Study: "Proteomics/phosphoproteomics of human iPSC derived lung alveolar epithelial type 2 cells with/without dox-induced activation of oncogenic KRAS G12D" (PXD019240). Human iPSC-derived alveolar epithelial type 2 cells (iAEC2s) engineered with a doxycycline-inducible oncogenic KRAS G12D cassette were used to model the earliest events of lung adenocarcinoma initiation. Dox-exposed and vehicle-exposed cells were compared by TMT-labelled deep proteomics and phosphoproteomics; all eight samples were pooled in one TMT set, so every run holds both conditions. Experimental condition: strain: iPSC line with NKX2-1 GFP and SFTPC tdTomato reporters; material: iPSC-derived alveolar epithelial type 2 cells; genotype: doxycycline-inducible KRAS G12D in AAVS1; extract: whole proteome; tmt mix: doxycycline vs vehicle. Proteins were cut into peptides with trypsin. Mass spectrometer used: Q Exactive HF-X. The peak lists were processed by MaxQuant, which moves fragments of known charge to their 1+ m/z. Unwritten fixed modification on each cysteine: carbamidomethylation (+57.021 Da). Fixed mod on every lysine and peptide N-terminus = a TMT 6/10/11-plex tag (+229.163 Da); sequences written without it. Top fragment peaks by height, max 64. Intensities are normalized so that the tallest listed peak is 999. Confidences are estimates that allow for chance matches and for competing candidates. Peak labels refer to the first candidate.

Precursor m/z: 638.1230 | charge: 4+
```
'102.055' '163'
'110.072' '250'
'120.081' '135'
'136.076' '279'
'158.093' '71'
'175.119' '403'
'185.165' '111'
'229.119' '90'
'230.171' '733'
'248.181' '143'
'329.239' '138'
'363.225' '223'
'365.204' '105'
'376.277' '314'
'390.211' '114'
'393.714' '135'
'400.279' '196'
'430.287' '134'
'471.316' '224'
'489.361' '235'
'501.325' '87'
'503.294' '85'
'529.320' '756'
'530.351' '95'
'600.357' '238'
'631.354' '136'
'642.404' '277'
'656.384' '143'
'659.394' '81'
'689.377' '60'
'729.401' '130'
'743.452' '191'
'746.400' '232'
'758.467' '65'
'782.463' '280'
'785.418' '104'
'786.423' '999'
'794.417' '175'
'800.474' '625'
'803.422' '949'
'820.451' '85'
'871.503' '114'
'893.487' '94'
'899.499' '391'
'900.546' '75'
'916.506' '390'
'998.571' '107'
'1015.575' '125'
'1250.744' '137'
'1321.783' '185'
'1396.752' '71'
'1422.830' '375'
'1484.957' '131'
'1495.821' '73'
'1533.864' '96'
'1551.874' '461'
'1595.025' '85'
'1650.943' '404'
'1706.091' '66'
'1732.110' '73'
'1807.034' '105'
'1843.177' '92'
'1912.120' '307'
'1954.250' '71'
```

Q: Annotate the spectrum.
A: 175.12 = y(1), 390.21 = y(4), 503.29 = y(5), 631.35 = y(6), 794.42 = y(7), 893.49 = y(8), 1250.74 = y(9), 1321.78 = y(10), 1422.83 = y(11), 1551.87 = y(12), 1650.94 = y(13), 1807.03 = y(15), 329.24 = b(1), 400.28 = b(2), 529.32 = b(3), 642.40 = b(4), 743.45 = b(5), 800.47 = b(6), 158.09 = y(1)-NH3, 1533.86 = y(12)-H2O, 782.46 = b(6)-H2O, 501.33 = a(3), 229.12 = VE internal, 530.35 = TAK internal, 659.39 = ETAK internal, 102.06 = imm E, 136.08 = imm Y, 230.17 = tag ion

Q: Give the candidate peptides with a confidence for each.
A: VAEITGVVETAKVYQLGGTR (99%)

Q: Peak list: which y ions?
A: y1, y4, y5, y6, y7, y8, y9, y10, y11, y12, y13 and y15.

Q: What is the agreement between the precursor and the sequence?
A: A theoretical m/z of 638.1230 puts the error at -0.1 ppm.